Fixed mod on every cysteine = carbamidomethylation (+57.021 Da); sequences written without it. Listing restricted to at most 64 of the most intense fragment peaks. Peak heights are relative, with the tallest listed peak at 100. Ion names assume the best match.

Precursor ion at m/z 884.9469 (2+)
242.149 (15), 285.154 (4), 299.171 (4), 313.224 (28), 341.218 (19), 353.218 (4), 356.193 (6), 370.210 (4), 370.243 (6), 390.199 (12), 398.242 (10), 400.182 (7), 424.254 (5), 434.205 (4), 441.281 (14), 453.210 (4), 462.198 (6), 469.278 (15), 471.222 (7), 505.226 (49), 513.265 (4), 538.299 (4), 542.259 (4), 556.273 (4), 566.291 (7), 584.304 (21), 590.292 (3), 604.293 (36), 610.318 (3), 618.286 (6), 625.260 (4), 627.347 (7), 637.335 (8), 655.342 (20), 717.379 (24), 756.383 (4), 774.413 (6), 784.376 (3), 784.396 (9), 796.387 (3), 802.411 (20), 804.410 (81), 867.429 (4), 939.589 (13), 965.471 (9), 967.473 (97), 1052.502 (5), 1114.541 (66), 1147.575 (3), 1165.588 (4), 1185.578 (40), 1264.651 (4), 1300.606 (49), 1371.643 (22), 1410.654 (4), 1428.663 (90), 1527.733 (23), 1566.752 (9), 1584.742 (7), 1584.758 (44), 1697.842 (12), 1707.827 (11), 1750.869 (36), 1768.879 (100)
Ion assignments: y3 +NEK = 390.199, y4 +D = 505.226, y5 +V = 604.293, y6 +L = 717.379, y7 +S = 804.410, y8 +Y = 967.473, y9 +F = 1114.541, y10 +A = 1185.578, y11 +D = 1300.606, y12 +A = 1371.643, y13 +G = 1428.663, y14 +V = 1527.733, y15 +G = 1584.758, y16 +L = 1697.842, b3 +ALG = 242.149, b4 +V = 341.218, b5 +G = 398.242, b6 +A = 469.278, b7 +D = 584.304, b8 +A = 655.342, b9 +F = 802.411, b10 +Y = 965.471, b11 +S = 1052.502, b12 +L = 1165.588, b13 +V = 1264.651, y13-H2O = 1410.654, y15-H2O = 1566.752, b7-H2O = 566.291, b8-H2O = 637.335, b9-H2O = 784.396, b12-H2O = 1147.575, a4 = 313.224, a5 = 370.243, a6 = 441.281, a8 = 627.347, a9 = 774.413, p = 1768.879, int. GVGA = 285.154
Leading candidate: ALGVGADAFYSLVDNEK (prob. 0.99)
Formula: C79H121N19O27; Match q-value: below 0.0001; Protein: T9SS C-terminal target domain-containing protein (D1632_04965, A0A3M7LFJ5); Taxon: Chryseobacterium nematophagum

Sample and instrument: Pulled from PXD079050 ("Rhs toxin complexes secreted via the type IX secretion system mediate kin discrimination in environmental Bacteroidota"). The sample was obtained from Chryseobacterium nematophagum. Overnight culture supernatants were filtered and proteins precipitated with TCA, then digested with trypsin by FASP. Peptides were run by nanoLC on a C18 Aurora column coupled to a timsTOF HT in DDA-PASEF mode. Recorded for this sample: material: culture supernatant (secreted proteins); genotype: wild type; time: overnight culture; extract: TCA precipitation. The digesting enzyme was trypsin. Spectra were acquired on timsTOF HT.